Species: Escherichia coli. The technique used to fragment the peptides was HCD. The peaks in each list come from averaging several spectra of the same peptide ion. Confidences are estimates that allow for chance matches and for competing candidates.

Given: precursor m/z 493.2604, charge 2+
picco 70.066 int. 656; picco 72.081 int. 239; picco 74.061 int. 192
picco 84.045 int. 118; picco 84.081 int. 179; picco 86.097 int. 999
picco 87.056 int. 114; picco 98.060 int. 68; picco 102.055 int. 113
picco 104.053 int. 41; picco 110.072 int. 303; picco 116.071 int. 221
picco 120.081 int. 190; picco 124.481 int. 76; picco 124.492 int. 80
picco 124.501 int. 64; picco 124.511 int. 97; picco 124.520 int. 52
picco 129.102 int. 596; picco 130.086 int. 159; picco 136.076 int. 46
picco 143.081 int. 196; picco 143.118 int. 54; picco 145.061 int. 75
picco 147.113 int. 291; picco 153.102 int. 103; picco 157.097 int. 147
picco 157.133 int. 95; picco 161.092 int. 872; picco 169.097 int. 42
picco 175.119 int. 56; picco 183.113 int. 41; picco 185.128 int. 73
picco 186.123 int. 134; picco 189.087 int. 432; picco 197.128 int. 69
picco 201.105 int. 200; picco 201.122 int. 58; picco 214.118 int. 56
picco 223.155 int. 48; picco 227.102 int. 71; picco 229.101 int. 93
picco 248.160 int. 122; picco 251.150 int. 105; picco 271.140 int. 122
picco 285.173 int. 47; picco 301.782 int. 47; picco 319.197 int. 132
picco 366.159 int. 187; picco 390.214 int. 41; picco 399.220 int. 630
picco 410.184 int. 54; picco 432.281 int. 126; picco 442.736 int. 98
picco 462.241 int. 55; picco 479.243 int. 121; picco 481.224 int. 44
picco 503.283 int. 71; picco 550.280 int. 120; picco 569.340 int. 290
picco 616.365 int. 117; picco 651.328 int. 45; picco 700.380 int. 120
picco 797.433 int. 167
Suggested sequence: TSPMHIATK
Confidence: high, 99%
Monoisotopic mass: 984.5063 Da
Intensity explained: 71%
Bonds covered: 8 of 8
Peak annotations:
* 147.113 = y1 +K
* 248.160 = y2 +T
* 319.197 = y3 +A
* 432.281 = y4 +I
* 569.340 = y5 +H
* 285.173 = y5^2+
* 700.380 = y6 +M
* 797.433 = y7 +P
* 399.220 = y7^2+
* 442.736 = y8^2+ +S
* 189.087 = b2 +TS
* 129.102 = y1-H2O
* 130.086 = y1-NH3
* 390.214 = y7-H2O^2+
* 74.061 = a1
* 161.092 = a2
* 157.133 = int. IA-CO
* 185.128 = int. IA
* 201.105 = int. PM-CO
* 223.155 = int. HI-CO
* 229.101 = int. PM
* 251.150 = int. HI
* 366.159 = int. PMH
* 479.243 = int. PMHI
* 550.280 = int. PMHIA
* 651.328 = int. PMHIAT
* 70.066 = immonium P
* 84.081 = immonium K-NH3
* 86.097 = immonium L/I
* 104.053 = immonium M
* 110.072 = immonium H